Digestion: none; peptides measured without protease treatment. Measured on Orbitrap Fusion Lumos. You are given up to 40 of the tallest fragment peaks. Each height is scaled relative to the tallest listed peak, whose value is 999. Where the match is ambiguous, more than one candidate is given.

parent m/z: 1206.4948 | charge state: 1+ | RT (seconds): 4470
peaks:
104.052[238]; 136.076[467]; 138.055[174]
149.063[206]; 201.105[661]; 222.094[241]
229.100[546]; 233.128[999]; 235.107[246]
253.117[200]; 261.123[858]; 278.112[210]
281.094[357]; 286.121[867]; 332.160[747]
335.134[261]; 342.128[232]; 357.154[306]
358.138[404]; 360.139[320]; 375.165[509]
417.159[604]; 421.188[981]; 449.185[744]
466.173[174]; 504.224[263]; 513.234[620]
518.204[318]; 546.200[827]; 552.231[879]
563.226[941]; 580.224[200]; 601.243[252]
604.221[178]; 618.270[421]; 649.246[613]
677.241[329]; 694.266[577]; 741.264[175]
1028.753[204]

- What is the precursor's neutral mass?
  It comes to 1205.488 Da, via (m/z − 1.00728) × 1.

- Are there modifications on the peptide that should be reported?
  No, none to report.

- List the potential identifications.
  MPMGYNPYAY
Match probability: 99%
Other candidates: none

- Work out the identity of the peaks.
  104.052 immonium M
136.076 immonium Y
201.105 a2
229.100 b2
235.107 y2-H2O
253.117 y2
286.121 internal-PMG
332.160 internal-PYA
335.134 internal-GYN
360.139 b3
375.165 internal-YNP
417.159 b4
449.185 internal-PMGY
466.173 internal-MGYN
513.234 y4
552.231 a5
563.226 internal-PMGYN
580.224 b5
677.241 b6-NH3
694.266 b6

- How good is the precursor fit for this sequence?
  m/z calculated: 1206.4958. Resulting error: -0.9 ppm.

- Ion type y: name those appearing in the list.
  y2 and y4.